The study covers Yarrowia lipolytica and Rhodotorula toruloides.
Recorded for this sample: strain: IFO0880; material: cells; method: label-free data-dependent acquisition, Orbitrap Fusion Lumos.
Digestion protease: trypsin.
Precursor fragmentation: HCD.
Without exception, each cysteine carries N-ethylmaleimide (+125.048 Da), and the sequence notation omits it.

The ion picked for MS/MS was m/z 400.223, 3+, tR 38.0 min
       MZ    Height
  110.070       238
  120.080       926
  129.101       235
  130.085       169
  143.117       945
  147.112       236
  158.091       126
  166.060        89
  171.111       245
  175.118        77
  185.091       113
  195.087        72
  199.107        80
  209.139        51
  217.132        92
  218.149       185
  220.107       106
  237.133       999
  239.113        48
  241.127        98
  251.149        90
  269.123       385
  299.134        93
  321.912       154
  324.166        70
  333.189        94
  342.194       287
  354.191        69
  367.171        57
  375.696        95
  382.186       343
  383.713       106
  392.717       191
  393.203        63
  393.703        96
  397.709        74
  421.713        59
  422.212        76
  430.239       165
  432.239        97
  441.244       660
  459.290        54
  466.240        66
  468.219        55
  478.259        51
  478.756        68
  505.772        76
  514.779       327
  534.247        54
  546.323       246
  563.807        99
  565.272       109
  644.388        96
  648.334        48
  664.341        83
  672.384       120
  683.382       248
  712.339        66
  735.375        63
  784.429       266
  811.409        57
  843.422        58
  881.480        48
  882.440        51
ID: GLFPTHSAAVAK
Estimated probability: 99%
Runners-up: n/a
Calculated mass: 1197.6506 Da
Cleavages seen: 10 of 11
Measured neutral mass: 1197.647 Da
Stretches of unproven order: G1-L2
Fragment assignments:
110.07  Imm-H
120.08  Imm-F
129.10  y1-H2O
130.09  y1-NH3
143.12  a2
147.11  y1
171.11  b2
199.11  int. PT
218.15  y2
239.11  int. TH
333.19  y7-H2O++
342.19  y7++
367.17  int. HSAA
383.71  y8-H2O++
392.72  y8++
432.24  y9-H2O++
441.24  y9++
459.29  y5
505.77  y10-H2O++
514.78  y10++
546.32  y6
565.27  int. PTHSAA
683.38  y7
784.43  y8
811.41  b8
881.48  y9
882.44  b9